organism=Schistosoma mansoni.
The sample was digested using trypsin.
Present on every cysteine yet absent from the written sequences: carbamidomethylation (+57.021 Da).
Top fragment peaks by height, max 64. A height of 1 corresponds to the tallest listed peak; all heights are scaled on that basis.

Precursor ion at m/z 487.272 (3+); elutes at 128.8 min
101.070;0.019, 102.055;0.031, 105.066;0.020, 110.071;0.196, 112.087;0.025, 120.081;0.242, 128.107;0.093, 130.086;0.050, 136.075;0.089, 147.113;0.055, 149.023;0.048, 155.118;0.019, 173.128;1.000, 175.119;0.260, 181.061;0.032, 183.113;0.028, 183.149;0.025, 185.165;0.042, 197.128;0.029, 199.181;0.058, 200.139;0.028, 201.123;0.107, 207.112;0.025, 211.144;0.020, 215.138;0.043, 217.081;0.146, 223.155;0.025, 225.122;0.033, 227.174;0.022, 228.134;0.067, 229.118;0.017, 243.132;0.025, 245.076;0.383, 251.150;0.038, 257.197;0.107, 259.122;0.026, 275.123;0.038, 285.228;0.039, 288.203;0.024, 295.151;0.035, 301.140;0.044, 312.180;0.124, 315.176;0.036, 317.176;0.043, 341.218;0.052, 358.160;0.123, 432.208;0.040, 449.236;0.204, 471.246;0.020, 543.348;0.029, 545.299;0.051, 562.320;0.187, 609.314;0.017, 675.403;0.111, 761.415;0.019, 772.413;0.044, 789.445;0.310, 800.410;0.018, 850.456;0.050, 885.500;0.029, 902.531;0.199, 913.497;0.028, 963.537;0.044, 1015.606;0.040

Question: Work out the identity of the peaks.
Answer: 175.119 -> y_1, 312.180 -> y_2, 449.236 -> y_3, 225.122 -> y_3++, 562.320 -> y_4, 675.403 -> y_5, 789.445 -> y_6, 902.531 -> y_7, 1015.606 -> y_8, 201.123 -> b_2, 295.151 -> y_2-NH3, 432.208 -> y_3-NH3, 545.299 -> y_4-NH3, 772.413 -> y_6-NH3, 885.500 -> y_7-NH3, 183.113 -> b_2-H2O, 173.128 -> a_2, 199.181 -> internal LL-CO, 200.139 -> internal LN-CO, 215.138 -> internal EL-CO, 217.081 -> internal DE-CO, 223.155 -> internal IH-CO, 227.174 -> internal LL, 228.134 -> internal LN, 229.118 -> internal ID, 243.132 -> internal EL, 245.076 -> internal DE, 251.150 -> internal IH, 275.123 -> internal HH, 341.218 -> internal LLN, 358.160 -> internal IDE, 471.246 -> internal IDEL, 102.055 -> imm. E, 110.071 -> imm. H, 112.087 -> imm. R-NH3

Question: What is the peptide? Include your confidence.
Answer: {"SIDELLNLIHHR": "99%"}

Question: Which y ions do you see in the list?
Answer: y1, y2, y3, y4, y5, y6, y7 and y8.